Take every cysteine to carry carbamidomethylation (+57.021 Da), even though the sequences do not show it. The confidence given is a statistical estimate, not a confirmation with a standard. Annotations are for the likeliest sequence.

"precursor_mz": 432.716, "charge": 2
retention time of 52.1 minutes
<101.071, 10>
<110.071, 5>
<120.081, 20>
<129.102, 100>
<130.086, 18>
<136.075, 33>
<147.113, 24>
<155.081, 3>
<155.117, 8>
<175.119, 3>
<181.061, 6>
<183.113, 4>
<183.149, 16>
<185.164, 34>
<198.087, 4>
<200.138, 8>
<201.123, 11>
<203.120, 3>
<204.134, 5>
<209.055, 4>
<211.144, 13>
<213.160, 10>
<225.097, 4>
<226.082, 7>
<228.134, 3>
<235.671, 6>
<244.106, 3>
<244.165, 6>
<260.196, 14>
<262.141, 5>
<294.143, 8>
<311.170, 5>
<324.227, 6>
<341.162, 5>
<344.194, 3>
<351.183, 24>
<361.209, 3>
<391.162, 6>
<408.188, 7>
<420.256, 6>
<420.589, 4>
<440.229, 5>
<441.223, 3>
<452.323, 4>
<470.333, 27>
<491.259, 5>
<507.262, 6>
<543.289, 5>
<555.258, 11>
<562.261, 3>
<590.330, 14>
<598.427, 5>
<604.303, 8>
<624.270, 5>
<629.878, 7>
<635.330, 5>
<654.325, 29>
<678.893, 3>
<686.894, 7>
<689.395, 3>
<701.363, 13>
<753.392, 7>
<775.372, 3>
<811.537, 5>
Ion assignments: 262.141 y2 | 361.209 y3 | 701.363 y6 | 351.183 y6^2 | 294.143 y5-NH3^2 | 136.075 imm Y
Shortlist:
1. YPGWVKD	0.90
PTMs: none | Calculated mass: 863.4178 Da | Explained intensity: 13% | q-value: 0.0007

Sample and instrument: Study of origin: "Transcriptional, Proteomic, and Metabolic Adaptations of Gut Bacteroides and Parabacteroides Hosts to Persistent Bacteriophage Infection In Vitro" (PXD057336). The protease used was trypsin. Instrument: Orbitrap Exploris 480, HCD.